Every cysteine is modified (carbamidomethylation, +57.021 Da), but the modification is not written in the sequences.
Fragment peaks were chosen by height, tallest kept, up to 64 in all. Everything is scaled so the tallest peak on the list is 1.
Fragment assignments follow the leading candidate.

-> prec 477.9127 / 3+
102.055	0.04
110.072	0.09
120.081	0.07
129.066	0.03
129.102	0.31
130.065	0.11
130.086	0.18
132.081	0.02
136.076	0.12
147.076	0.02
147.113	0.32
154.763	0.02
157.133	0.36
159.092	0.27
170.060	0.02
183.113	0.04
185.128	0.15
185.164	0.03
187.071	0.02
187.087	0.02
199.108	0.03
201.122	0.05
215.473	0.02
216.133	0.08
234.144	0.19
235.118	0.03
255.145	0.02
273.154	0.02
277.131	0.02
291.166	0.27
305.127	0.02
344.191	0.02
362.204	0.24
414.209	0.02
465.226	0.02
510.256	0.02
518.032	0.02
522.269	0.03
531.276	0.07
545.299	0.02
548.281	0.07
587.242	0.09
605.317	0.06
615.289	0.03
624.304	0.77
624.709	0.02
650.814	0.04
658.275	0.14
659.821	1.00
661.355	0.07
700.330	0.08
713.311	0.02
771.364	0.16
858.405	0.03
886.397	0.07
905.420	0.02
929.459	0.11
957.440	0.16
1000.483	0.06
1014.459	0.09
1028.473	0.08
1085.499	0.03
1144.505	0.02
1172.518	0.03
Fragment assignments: {"y1": 147.113, "y2": 234.144, "y3": 291.166, "y4": 362.204, "y5": 548.281, "y9²⁺": 531.276, "y11²⁺": 624.304, "y12²⁺": 659.821, "b2": 185.128, "b7": 771.364, "y1-H2O": 129.102, "y1-NH3": 130.086, "y2-H2O": 216.133, "y3-H2O": 273.154, "y4-H2O": 344.191, "y9-H2O²⁺": 522.269, "y12-H2O²⁺": 650.814, "b5-H2O²⁺": 255.145, "a2": 157.133, "internal AG": 129.066, "internal GE": 187.071, "internal AGER": 414.209, "imm E": 102.055, "imm W": 159.092}
Leading candidate: LAGEREDLWAGSK - confident, 99%
Chemical formula: C62H98N18O21 | Theoretical neutral mass: 1430.7154 Da | Mass error: +0.6 ppm | Bond coverage: 9 of 12 | Organism: Homo sapiens

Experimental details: The analysed material came from Homo sapiens. Proteolysis: trypsin. Fragmentation: HCD.